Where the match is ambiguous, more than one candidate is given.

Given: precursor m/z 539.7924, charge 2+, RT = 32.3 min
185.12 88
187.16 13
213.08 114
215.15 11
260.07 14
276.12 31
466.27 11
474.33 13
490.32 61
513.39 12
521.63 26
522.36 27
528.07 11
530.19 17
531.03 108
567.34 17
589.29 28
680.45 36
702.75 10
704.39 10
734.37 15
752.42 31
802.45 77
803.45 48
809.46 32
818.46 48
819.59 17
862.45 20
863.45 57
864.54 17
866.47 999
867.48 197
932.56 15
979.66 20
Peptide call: VIGGYDVVEK (prob. 0.99)
Mods: none; Chemical formula: C49H79N11O16; Precursor mass error: -0.4 ppm; Explained intensity: 80%; Backbone bonds with an ion: 8 of 9; Precursor neutral mass: 1077.570 Da; Stretches of unproven order: E9-K10
Matched peaks:
m/z 866.47: y8+
m/z 867.48: y8+ 13C
m/z 213.08: b2+
m/z 531.03: parent-H2O++
m/z 185.12: a2+
m/z 490.32: b5+
m/z 803.45: b8+
m/z 809.46: y7+
m/z 752.42: y6+
m/z 276.12: y2+
m/z 589.29: y5+
m/z 979.66: y9+
m/z 734.37: y6-H2O+
m/z 474.33: y4+
m/z 704.39: b7+

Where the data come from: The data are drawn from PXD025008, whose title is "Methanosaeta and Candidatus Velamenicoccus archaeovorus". Sample details: run type: fraction series; organism: Methanosaeta and Candidatus Velamenicoccus archaeovorus (enrichment culture); material: cells; medium: methanogenic medium with limonene as carbon source; fraction: gel slice 10. The digest was prepared with trypsin. Note that the data were acquired on LTQ Orbitrap Velos with CID fragmentation. Fragment masses are of low resolution, good to about 0.5 m/z.